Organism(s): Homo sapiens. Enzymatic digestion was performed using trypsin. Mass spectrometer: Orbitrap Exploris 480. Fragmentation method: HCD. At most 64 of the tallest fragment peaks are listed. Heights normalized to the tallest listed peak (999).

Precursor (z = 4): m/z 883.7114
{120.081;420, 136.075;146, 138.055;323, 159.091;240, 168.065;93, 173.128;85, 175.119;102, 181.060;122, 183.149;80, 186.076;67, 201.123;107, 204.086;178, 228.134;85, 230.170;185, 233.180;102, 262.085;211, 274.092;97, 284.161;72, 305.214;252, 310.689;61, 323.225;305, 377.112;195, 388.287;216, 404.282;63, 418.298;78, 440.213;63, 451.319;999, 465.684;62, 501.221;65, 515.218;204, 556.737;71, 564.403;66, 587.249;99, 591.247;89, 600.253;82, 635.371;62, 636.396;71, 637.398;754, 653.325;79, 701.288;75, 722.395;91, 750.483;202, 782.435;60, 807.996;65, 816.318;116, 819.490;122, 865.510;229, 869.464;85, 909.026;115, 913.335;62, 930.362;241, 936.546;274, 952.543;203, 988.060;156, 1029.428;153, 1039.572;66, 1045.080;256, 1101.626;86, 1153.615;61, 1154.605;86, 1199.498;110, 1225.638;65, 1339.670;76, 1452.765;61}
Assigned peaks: 451.319 is y(1), 637.398 is y(2), 120.081 is imm. F, 936.546 is y(5), 1045.080 is y(13)^2, 305.214 is tag ion, 930.362 is b(8), 159.091 is imm. W, 865.510 is y(4), 262.085 is b(2), 952.543 is y(11)^2, 750.483 is y(3), 377.112 is b(3), 988.060 is y(12)^2, 1029.428 is b(9), 816.318 is b(7), 909.026 is y(10)^2, 1199.498 is b(11)-H2O, 201.123 is internal-VT, 587.249 is b(5), 722.395 is internal-SSDK[TMTpro], 1101.626 is y(14)^2, 228.134 is internal-LN, 173.128 is internal-VT-CO, 653.325 is internal-PLNDNV, 701.288 is b(6), 807.996 is y(8)^2, 440.213 is internal-DPLN, 913.335 is b(8)-NH3, 635.371 is internal-SDK[TMTpro], 310.689 is y(2)-NH3^2, 782.435 is internal-SDK[TMTpro]F
Sequence: NM[Oxidation]DPLNDNVTSLLNASSDK[TMTpro]FVADLWK[TMTpro]
Assignment confidence: near certain, 99%
Lower-ranked matches: none
Molecular formula: C143[13C]14H249N35[15N]4O50S
Precursor mass error: -1.3 ppm
Share of listed intensity explained: 64%
Bonds covered: 18 of 25
Neutral mass: 3530.816 Da